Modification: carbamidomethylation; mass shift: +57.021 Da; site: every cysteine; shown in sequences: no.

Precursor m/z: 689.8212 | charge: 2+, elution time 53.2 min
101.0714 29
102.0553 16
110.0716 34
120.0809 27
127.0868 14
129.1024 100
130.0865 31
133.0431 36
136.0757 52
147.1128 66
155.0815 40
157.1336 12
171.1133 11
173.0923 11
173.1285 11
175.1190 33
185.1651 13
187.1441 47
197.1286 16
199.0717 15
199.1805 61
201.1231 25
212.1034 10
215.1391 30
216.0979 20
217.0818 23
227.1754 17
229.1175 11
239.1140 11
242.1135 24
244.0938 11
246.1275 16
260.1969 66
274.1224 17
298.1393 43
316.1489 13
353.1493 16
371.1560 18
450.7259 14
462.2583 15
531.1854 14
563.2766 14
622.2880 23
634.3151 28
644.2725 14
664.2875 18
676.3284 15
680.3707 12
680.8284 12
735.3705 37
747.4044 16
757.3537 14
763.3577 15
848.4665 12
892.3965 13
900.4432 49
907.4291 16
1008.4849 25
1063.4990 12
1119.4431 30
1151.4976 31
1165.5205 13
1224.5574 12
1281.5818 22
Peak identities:
ion	m/z
y(1) +K	147.1128
y(2) +I	260.1969
y(4) +SD	462.2583
y(5) +C	622.2880
y(6) +L	735.3705
y(8) +CI	1008.4849
y(10) +SE	1224.5574
y(11) +G	1281.5818
b(2) +PG	155.0815
b(3) +S	242.1135
b(4) +E	371.1560
b(5) +C	531.1854
b(6) +I	644.2725
b(7) +L	757.3537
b(10) +CSD	1119.4431
y(1)-H2O	129.1024
y(1)-NH3	130.0865
b(4)-H2O	353.1493
a(2)	127.0868
internal-SDI-H2O	298.1393
internal-SDI	316.1489
imm E	102.0553
imm C(cam)	133.0431
Top candidate: PGSECILCSDIK
ID confidence: 0.99
Modifications: only the fixed ones | Theoretical neutral mass: 1377.6268 Da | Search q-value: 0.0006 | Species: Giardia intestinalis | Precursor neutral mass: 1377.628 Da | Stretches of unproven order: S9-D10

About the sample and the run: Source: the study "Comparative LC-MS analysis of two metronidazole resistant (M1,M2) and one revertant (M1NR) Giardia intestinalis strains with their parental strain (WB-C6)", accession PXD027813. The biological source of the sample is Giardia lamblia ATCC 50803. Sample details: material: trophozoite cells; medium: TYI-S-33; strain: WB-C6; genotype: parental, metronidazole sensitive. Digest: trypsin. Instrument: Q Exactive Plus; fragmentation: HCD.